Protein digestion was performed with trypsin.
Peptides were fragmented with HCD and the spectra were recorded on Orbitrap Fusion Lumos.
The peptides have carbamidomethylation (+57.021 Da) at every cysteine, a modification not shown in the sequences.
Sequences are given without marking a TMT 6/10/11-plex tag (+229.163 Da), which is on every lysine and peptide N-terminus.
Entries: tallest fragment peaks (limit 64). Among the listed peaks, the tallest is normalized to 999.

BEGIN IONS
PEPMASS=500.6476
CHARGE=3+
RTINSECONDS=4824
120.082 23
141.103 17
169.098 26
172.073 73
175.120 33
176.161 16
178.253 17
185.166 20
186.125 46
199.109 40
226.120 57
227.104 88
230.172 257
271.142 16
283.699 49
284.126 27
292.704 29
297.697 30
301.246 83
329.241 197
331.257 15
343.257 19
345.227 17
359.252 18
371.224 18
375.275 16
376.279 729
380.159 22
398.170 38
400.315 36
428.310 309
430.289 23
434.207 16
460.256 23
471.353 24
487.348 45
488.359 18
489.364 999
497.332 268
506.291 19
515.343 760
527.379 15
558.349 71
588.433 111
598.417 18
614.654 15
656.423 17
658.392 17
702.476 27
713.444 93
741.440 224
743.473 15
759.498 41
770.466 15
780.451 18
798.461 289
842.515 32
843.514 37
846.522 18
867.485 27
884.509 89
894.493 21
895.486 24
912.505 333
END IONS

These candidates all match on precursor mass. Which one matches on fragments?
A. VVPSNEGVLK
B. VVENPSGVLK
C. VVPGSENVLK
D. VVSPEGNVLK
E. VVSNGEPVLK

VVSPEGNVLK (D).

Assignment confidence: very strong, 99%
Interpreted peaks:
internal GN 172.073
internal PE-CO 199.109
internal PE 227.104
cleaved tag 230.172
internal GNV 271.142
internal PEG 284.126
a(1) 301.246
b(1) 329.241
y(1)-NH3 359.252
y(1) 376.279
internal PEGN 398.170
a(2) 400.315
b(2) 428.310
y(2)-H2O 471.353
a(3) 487.348
y(2) 489.364
b(3)-H2O 497.332
b(3) 515.343
y(3) 588.433
y(4) 702.476
a(5) 713.444
b(5) 741.440
y(5) 759.498
a(6) 770.466
b(6)-H2O 780.451
b(6) 798.461
a(7) 884.509
b(7)-H2O 894.493
b(7)-NH3 895.486
b(7) 912.505